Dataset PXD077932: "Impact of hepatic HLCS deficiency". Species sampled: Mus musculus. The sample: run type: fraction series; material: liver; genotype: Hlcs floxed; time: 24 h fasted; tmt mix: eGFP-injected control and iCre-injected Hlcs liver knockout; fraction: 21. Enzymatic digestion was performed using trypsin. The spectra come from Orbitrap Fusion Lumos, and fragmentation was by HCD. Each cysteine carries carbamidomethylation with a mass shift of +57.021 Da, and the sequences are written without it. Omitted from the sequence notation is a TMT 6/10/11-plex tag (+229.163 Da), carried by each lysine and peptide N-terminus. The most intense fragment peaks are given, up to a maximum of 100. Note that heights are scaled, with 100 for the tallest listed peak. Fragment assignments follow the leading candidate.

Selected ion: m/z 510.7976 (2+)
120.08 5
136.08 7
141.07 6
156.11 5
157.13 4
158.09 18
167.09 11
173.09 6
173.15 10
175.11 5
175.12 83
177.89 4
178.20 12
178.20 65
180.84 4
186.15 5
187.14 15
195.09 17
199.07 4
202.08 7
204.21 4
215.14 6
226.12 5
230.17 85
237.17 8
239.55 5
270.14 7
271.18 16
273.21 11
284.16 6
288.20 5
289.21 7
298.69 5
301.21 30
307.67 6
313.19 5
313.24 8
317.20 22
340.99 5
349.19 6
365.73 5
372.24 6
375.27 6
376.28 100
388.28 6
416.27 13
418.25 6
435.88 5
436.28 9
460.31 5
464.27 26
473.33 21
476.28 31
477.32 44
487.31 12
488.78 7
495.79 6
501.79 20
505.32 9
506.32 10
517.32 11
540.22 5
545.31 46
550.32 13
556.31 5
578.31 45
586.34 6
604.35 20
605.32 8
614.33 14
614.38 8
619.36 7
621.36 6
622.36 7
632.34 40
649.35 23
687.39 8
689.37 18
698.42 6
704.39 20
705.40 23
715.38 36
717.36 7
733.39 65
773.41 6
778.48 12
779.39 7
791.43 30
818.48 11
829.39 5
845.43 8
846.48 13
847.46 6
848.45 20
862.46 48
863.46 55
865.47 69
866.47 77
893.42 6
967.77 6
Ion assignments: 175.12: y1 +R; 288.20: y2 +L; 476.28: y4 +ST; 605.32: y5 +E; 704.39: y6 +V; 317.20: b1 +S; 416.27: b2 +V; 545.31: b3 +E; 632.34: b4 +S; 733.39: b5 +T; 846.48: b6 +L; 158.09: y1-NH3; 271.18: y2-NH3; 614.33: b4-H2O; 715.38: b5-H2O; 289.21: a1; 388.28: a2; 517.32: a3; 604.35: a4; 705.40: a5; 818.48: a6; 501.79: parent-H2O++; 230.17: cleaved tag
Match: SVESTLR
Estimated probability: 0.98
Modifications: only the fixed ones | Elemental formula: C40[13C]4H78N11[15N]O15 | Matched intensity: 36% | From protein: Rho-associated protein kinase 2 (Rock2, P70336) | Position in protein: 493-499